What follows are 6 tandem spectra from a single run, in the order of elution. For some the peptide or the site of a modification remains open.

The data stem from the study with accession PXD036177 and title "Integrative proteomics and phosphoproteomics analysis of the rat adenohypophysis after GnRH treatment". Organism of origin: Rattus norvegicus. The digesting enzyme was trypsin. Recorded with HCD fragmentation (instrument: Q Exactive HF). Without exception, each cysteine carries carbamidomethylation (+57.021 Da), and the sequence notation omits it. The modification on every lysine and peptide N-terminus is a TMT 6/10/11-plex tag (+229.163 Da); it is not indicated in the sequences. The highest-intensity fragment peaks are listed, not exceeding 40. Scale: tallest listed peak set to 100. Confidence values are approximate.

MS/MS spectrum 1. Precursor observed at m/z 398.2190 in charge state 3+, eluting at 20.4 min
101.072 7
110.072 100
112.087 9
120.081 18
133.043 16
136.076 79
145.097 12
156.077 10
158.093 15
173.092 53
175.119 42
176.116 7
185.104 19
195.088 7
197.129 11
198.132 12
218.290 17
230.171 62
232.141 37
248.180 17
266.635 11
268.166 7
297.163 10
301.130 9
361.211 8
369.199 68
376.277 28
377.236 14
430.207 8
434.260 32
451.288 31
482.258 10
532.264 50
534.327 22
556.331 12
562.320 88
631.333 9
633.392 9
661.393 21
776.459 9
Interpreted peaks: [(175.12, "y1 +R"), (232.14, "y2 +G"), (369.20, "y3 +H"), (185.10, "y3^2+"), (532.26, "y4 +Y"), (266.64, "y4^2+"), (631.33, "y5 +V"), (377.24, "b1 +F"), (434.26, "b2 +G"), (562.32, "b3 +Q"), (661.39, "b4 +V"), (158.09, "y1-NH3"), (534.33, "a3"), (633.39, "a4"), (195.09, "int. HG"), (301.13, "int. YH"), (101.07, "Imm-Q"), (110.07, "Imm-H"), (112.09, "Imm-R-NH3"), (120.08, "Imm-F"), (136.08, "Imm-Y"), (230.17, "intact tag")]
Call: FGQVYHGR [0.99]
Formula: C52[13C]4H82N15[15N]O13
Calculated monoisotopic mass: 1191.6352 Da
Bonds covered: 7 of 7
Measured neutral mass: 1191.635 Da

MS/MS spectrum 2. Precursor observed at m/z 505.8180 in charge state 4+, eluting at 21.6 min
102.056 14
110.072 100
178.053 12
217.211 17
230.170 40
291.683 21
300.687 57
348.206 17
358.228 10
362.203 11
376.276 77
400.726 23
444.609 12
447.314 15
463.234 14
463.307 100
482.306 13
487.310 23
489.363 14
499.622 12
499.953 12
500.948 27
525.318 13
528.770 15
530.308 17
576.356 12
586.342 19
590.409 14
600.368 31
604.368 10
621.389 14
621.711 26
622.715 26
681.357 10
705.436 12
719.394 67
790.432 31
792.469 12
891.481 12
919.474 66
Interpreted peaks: [(376.28, "y1 +K"), (447.31, "y2 +A"), (576.36, "y3 +E"), (444.61, "b5^3+"), (482.31, "b6^3+ +L"), (525.32, "b7^3+ +E"), (102.06, "Imm-E"), (230.17, "intact tag")]
Call: KKEEELEAK [0.90]
Formula: C79[13C]16H162N16[15N]4O26
Calculated monoisotopic mass: 2019.2387 Da
Bonds covered: 4 of 8
Measured neutral mass: 2019.243 Da
Further peaks fit a co-eluting peptide: IQDHSDTLK/3 at m/z 505.63, with y2 489.36, b3 586.34, y3 590.41, y4 705.44, y5 792.47

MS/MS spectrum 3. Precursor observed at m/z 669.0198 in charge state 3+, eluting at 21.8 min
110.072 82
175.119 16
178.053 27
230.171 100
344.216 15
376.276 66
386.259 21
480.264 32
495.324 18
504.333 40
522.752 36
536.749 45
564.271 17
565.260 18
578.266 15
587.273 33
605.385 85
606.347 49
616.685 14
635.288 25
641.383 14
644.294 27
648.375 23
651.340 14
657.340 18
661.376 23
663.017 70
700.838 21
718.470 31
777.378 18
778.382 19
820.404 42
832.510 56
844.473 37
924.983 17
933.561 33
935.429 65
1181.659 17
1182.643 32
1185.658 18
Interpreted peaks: [(376.28, "y1 +K"), (504.33, "y2 +Q"), (605.39, "y3 +T"), (718.47, "y4 +L"), (832.51, "y5 +N"), (933.56, "y6 +T"), (1185.66, "y8 +DH"), (480.26, "b2 +SY"), (820.40, "b5 +PQD"), (935.43, "b6 +D"), (536.75, "b7^2+ +H"), (587.27, "b8^2+ +T"), (644.29, "b9^2+ +N"), (700.84, "b10^2+ +L"), (578.27, "b8-H2O^2+"), (635.29, "b9-H2O^2+"), (663.02, "prec-H2O^3+"), (110.07, "Imm-H"), (230.17, "intact tag")]
Call: SYPQDDHTNLTQK [0.99]
Formula: C81[13C]8H139N21[15N]2O29
Calculated monoisotopic mass: 2004.0318 Da
Bonds covered: 9 of 12
Organism: Rattus norvegicus
Measured neutral mass: 2004.038 Da

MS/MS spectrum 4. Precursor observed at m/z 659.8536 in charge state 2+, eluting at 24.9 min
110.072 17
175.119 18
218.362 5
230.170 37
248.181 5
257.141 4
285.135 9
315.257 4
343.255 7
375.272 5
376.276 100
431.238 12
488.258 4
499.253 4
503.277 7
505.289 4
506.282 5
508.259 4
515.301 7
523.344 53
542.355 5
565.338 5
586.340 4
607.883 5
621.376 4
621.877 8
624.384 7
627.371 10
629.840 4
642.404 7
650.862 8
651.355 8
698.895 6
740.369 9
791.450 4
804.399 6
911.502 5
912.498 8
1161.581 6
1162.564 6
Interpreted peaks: [(175.12, "y1 +R"), (804.40, "y6"), (515.30, "b3 +GLD"), (791.45, "b5 +YL"), (110.07, "Imm-H"), (230.17, "intact tag")]
Call: GLDYLHSER [0.90]
Formula: C55[13C]4H92N15[15N]O18
Calculated monoisotopic mass: 1317.6880 Da
Bonds covered: 3 of 8
Organism: Rattus norvegicus
Measured neutral mass: 1317.693 Da

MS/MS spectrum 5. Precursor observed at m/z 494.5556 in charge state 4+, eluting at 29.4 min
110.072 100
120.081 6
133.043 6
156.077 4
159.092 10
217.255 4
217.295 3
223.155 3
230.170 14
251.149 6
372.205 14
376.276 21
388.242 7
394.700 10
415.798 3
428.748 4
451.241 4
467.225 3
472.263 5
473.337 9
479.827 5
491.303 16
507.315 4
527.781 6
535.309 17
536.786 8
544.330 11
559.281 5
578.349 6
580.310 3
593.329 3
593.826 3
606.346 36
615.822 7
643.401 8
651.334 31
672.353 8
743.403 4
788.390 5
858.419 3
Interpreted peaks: [(376.28, "y1 +K"), (473.34, "y2 +P"), (415.80, "y3^2+ +K"), (479.83, "y4^2+ +Q"), (230.17, "intact tag")]
Call: LINSM(+15.99)NVQKPK [0.90]
Formula: C79[13C]12H158N19[15N]3O23S
Calculated monoisotopic mass: 1974.1905 Da
Bonds covered: 4 of 10
Organism: Rattus norvegicus
Measured neutral mass: 1974.193 Da

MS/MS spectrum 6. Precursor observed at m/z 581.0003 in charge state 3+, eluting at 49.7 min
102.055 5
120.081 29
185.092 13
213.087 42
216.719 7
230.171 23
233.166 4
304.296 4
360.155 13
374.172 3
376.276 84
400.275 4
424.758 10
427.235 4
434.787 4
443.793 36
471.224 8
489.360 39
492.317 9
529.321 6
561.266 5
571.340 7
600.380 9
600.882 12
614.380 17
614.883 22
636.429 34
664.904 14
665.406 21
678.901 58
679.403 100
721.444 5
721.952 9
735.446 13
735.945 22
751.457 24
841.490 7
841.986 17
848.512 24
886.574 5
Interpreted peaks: [(561.27, "y5"), (571.34, "b4"), (102.06, "Imm-E"), (230.17, "intact tag")]
Call: AAAQIAQALLGAEER [0.60]; alternatively other [0.40]
Measured neutral mass: 1739.979 Da
Further peaks fit a co-eluting peptide: GIEKPPFELPDFIK/4 at m/z 580.10, with y1 376.28, b2 400.28, y2 489.36, b3 529.32, y3 636.43, y4 751.46, y5 848.51, b4 886.57